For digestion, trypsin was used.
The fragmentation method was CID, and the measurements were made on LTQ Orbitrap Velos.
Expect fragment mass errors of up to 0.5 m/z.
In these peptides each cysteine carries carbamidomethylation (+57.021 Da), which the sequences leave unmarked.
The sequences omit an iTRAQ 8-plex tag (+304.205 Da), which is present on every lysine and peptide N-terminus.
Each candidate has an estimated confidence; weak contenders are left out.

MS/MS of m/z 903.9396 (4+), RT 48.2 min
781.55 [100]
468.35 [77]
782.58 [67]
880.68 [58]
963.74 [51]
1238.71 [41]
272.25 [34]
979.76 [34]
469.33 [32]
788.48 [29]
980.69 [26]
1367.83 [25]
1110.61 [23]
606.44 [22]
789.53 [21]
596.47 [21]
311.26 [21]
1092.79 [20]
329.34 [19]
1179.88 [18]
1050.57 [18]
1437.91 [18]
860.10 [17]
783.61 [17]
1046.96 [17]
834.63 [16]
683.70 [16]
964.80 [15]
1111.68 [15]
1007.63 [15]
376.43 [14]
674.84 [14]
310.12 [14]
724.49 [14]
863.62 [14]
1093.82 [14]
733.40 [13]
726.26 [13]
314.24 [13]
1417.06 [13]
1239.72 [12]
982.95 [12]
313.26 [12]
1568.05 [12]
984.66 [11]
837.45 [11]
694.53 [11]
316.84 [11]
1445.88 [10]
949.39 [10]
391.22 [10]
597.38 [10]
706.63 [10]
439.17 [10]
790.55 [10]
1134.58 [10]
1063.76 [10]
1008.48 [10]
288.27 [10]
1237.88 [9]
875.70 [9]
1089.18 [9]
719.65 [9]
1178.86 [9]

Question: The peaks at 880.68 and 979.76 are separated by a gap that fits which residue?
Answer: The two peaks differ by 99.08; this matches valine (V), residue mass 99.07.

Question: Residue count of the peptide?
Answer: It has 30 residues.

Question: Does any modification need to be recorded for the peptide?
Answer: No.

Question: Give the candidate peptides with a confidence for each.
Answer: ATEVEEFQQAESTAAADCDYLVVGQQPVPR
Match confidence: very strong
Other possibilities: n/a

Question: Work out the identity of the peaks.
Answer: 272.25 = y2; 468.35 = y4; 596.47 = y5; 724.49 = y6; 781.55 = y7; 880.68 = y8; 979.76 = y9; 1092.79 = y10; 376.43 = b1; 606.44 = b3; 834.63 = b5; 963.74 = b6; 1110.61 = b7; 1238.71 = b8; 1437.91 = b10; 719.65 = b10²⁺; 949.39 = b15²⁺; 984.66 = b16²⁺; 1179.88 = b19²⁺; 1417.06 = b23²⁺; 863.62 = y8-NH3; 1237.88 = y11-H2O; 469.33 = y4+i; 597.38 = y5+i; 964.80 = b6+i; 1093.82 = y10+i; 1111.68 = b7+i; 1239.72 = b8+i

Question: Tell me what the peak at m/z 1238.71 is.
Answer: You are looking at b8 at m/z 1238.71, which corresponds to the first 8 residues (ATEVEEFQ), charge 1+.